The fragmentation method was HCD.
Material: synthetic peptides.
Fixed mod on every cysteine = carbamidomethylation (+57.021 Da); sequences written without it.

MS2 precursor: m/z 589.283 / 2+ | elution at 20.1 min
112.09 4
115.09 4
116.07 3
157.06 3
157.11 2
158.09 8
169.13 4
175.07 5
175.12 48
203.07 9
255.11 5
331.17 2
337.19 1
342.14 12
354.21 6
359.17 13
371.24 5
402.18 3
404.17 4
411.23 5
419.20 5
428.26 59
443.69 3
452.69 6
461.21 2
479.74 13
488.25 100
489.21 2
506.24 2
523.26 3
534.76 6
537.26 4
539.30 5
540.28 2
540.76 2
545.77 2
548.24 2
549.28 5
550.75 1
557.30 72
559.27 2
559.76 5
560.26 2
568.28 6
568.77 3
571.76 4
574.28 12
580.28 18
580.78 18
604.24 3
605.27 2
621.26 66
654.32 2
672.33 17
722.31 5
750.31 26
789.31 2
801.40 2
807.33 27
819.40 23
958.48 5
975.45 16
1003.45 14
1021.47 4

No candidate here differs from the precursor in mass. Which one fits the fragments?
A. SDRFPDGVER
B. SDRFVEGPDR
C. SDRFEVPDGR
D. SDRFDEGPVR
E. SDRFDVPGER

Choice D (SDRFDEGPVR). The number of matched b and y ions is 9 for A, 9 for B, 9 for C, 16 for D and 11 for E.

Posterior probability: 99%
Fragment ions: [(112.09, "imm. R-17"), (157.11, "y(1)-18"), (158.09, "y(1)-17"), (175.07, "a(2)"), (175.12, "y(1)"), (203.07, "b(2)"), (331.17, "a(3)"), (342.14, "b(3)-17"), (354.21, "y(3)-17"), (359.17, "b(3)"), (371.24, "y(3)"), (404.17, "b(7)^2+"), (411.23, "y(4)-17"), (419.20, "internal DRF"), (428.26, "y(4)"), (443.69, "b(8)-18^2+"), (452.69, "b(8)^2+"), (479.74, "y(8)-17^2+"), (488.25, "y(8)^2+"), (489.21, "b(4)-17"), (537.26, "y(9)-17^2+"), (539.30, "y(5)-18"), (540.28, "y(5)-17"), (545.77, "y(9)^2+"), (548.24, "internal RFDE"), (557.30, "y(5)"), (580.28, "prec-18^2+"), (580.78, "prec-17^2+"), (604.24, "b(5)-17"), (621.26, "b(5)"), (654.32, "y(6)-18"), (672.33, "y(6)"), (722.31, "a(6)"), (750.31, "b(6)"), (789.31, "b(7)-18"), (807.33, "b(7)"), (819.40, "y(7)"), (958.48, "y(8)-17"), (975.45, "a(9)"), (1003.45, "b(9)")]